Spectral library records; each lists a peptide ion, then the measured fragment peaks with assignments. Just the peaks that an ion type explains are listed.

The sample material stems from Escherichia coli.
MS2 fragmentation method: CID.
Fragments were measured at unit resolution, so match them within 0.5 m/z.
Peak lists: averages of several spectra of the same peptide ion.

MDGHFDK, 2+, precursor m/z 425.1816
147.10(21) "y1"
219.20(25) "a2"
247.00(111) "b2"
262.20(26) "y2"
302.10(151) "y5^2"
359.80(45) "y6^2"
416.30(999) "prec-H2O^2"
441.30(42) "b4"
570.30(19) "b5-H2O"
588.30(34) "b5"
603.40(302) "y5"
604.50(77) "y5 iso1"
700.40(58) "y6-H2O"
703.30(171) "b6"
704.40(54) "b6 iso1"
718.30(282) "y6"
719.40(97) "y6 iso1"
Posterior probability: 99%

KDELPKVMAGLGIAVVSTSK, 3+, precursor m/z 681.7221
244.20(127) "b2"
422.30(296) "y4"
468.40(208) "b4-H2O"
486.30(473) "b4"
521.40(331) "y5"
592.20(470) "b11^2"
620.60(747) "b12^2"
668.20(218) "b13-H2O^2"
712.70(339) "b14^2"
762.10(213) "b15^2"
779.80(283) "y16^2"
804.60(313) "y8"
811.60(276) "b16^2"
855.30(279) "b17^2"
861.60(999) "y9"
862.60(378) "y9 iso1"
900.90(196) "y18^2"
958.40(947) "y19^2"
1031.70(244) "y11"
1102.60(128) "y12"
Posterior probability: 99%